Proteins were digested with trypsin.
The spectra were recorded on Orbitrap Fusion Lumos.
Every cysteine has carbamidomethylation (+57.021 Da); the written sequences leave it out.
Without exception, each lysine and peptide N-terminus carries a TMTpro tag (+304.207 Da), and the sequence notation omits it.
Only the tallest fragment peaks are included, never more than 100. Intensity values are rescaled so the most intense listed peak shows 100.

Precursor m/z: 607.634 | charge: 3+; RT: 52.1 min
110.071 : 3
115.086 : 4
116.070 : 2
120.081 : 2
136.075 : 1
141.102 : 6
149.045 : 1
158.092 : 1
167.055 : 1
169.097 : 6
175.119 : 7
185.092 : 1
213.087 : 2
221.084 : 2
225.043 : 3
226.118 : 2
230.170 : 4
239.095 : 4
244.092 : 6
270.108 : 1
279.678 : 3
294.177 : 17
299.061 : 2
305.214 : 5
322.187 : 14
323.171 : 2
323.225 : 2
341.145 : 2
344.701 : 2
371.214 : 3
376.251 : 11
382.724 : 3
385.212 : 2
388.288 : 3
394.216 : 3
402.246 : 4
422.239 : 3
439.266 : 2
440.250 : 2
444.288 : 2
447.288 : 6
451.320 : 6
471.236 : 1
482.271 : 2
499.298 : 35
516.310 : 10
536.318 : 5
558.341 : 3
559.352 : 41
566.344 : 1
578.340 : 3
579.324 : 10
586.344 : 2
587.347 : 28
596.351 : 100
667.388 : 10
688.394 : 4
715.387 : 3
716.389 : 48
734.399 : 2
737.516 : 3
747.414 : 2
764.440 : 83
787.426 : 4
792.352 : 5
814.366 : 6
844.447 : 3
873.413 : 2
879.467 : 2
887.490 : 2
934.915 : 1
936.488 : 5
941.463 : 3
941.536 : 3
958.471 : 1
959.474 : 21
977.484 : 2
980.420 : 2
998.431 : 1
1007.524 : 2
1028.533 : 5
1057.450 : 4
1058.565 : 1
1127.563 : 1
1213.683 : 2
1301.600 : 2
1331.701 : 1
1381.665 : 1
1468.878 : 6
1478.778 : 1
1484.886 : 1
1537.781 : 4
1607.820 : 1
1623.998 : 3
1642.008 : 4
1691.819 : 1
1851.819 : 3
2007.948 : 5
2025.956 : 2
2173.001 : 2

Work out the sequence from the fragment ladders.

The precursor ion at m/z 607.634 carries charge 3+, so its neutral mass is 1819.880 Da.

Series: y; read from: C-terminus; start: water plus a proton (19.018):
y1 175.119: +156.101 = R
y 402.246: +227.127 = perhaps A + R, or L/I + N, or Q + V (order unknown)
y 499.298: +97.052 = P
y 596.351: +97.053 = P
y 667.388: +71.037 = A
y 764.440: +97.052 = P
y 879.467: +115.027 = D
y 936.488: +57.021 = G
y 1007.524: +71.036 = A
Subtracting the last y ion from MH+: 813.36 = a gap that this step does not resolve

For the b series, read from the N-terminus and start from a proton (1.007):
b1 376.251: +375.244 = A with the terminal +304.21
b2 447.288: +71.037 = A
b 814.366: +367.078 = a gap that this step does not resolve
b 1057.450: +243.084 = perhaps D + Q, or E + N, or G + W (order unknown)

Sequence with mass gaps: AA{367.078}AGDPAPP{227.127}R.

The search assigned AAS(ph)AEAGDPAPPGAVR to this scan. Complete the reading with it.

Gap 367.078 -> S(ph)AE (367.078)
Gap 227.127 -> GAV (227.127)
Total: 1819.879 Da calculated, 1819.880 Da from the precursor.

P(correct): 0.99
Peak labels: 175.119: y1; 402.246: y4; 499.298: y5; 596.351: y6; 667.388: y7; 764.440: y8; 382.724: y8^2+; 879.467: y9; 936.488: y10; 1007.524: y11; 376.251: b1; 447.288: b2; 814.366: b5; 1057.450: b8; 158.092: y1-NH3; 482.271: y5-NH3; 579.324: y6-NH3; 747.414: y8-NH3; 516.310: b3-H3PO4; 587.347: b4-H3PO4; 716.389: b5-H3PO4; 787.426: b6-H3PO4; 844.447: b7-H3PO4; 959.474: b8-H3PO4; 1127.563: b10-H3PO4; 141.102: internal PA-CO; 169.097: internal PA; 185.092: internal DP-CO; 213.087: internal DP; 226.118: internal PGA; 244.092: internal AGD; 270.108: internal GDP; 323.171: internal APPG; 341.145: internal AGDP; 422.239: internal PPGAV; 305.214: intact tag